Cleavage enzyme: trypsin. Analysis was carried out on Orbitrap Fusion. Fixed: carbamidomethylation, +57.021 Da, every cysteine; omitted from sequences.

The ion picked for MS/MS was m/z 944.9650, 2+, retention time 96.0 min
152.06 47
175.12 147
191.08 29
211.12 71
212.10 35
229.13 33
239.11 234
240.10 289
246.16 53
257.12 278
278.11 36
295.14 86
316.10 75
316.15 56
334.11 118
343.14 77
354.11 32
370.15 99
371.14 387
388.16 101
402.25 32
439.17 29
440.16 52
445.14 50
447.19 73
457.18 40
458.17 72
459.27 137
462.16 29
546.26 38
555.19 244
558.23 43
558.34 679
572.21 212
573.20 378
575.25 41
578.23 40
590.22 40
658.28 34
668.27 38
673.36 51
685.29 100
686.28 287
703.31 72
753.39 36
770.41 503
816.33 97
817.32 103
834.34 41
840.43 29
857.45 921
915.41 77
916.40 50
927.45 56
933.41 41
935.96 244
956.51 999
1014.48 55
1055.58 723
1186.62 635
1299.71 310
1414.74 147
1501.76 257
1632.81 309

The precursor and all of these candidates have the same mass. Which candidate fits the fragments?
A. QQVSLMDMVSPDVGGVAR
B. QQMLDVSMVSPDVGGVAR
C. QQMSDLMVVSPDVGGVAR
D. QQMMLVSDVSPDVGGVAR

C
Tally of matched b and y ions: 12 for A, 14 for B, 21 for C and 14 for D.

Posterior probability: 99%
Marked peaks: [(175.12, "y1"), (246.16, "y2"), (402.25, "y4"), (459.27, "y5"), (558.34, "y6"), (673.36, "y7"), (770.41, "y8"), (857.45, "y9"), (956.51, "y10"), (1055.58, "y11"), (1186.62, "y12"), (1299.71, "y13"), (1414.74, "y14"), (1501.76, "y15"), (1632.81, "y16"), (257.12, "b2"), (388.16, "b3"), (590.22, "b5"), (703.31, "b6"), (834.34, "b7"), (933.41, "b8"), (753.39, "y8-NH3"), (239.11, "b2-H2O"), (240.10, "b2-NH3"), (370.15, "b3-H2O"), (371.14, "b3-NH3"), (458.17, "b4-NH3"), (572.21, "b5-H2O"), (573.20, "b5-NH3"), (685.29, "b6-H2O"), (686.28, "b6-NH3"), (816.33, "b7-H2O"), (817.32, "b7-NH3"), (915.41, "b8-H2O"), (1014.48, "b9-H2O"), (229.13, "a2"), (935.96, "precursor-H2O++"), (316.10, "MSD-H2O internal"), (316.15, "SDL internal"), (334.11, "MSD internal"), (447.19, "MSDL internal"), (462.16, "QMSD internal")]